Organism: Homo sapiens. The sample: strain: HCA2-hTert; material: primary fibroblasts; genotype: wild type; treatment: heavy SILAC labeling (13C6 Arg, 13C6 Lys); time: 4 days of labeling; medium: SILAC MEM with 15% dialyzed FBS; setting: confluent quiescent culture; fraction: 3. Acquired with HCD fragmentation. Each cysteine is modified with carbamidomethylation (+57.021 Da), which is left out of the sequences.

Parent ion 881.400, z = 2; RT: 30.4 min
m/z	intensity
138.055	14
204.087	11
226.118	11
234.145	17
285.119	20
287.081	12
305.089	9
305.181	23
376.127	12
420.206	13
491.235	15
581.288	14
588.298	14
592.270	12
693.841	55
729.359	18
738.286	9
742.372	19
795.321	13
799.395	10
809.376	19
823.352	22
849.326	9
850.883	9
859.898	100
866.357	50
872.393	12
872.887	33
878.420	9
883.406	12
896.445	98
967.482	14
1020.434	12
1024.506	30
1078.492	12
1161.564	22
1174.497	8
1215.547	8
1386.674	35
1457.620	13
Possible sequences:
* [+43.0058]-TCAPQHGAPGPGPADASK | high, 99%
Molecular formula: C72H112N24O26S
Matched intensity: 72%
Cleavages seen: 13 of 17
Protein: Filamin-A (FLNA, P21333)
Organism: Homo sapiens
Ion assignments:
- 226.118: int(PQ)
- 234.145: y2
- 287.081: b2-18
- 305.089: b2
- 305.181: y3
- 376.127: b3
- 420.206: y4
- 491.235: int(PQHGA)
- 581.288: y13(2+)
- 588.298: y6
- 693.841: y15(2+)
- 729.359: y16(2+)
- 742.372: y8
- 795.321: b7
- 799.395: y9
- 809.376: y17(2+)
- 849.326: b8-17
- 866.357: b8
- 872.393: parent-18(2+)
- 872.887: parent-17(2+)
- 896.445: y10
- 967.482: y11
- 1020.434: b10
- 1024.506: y12
- 1161.564: y13
- 1174.497: b12
- 1386.674: y15
- 1457.620: b15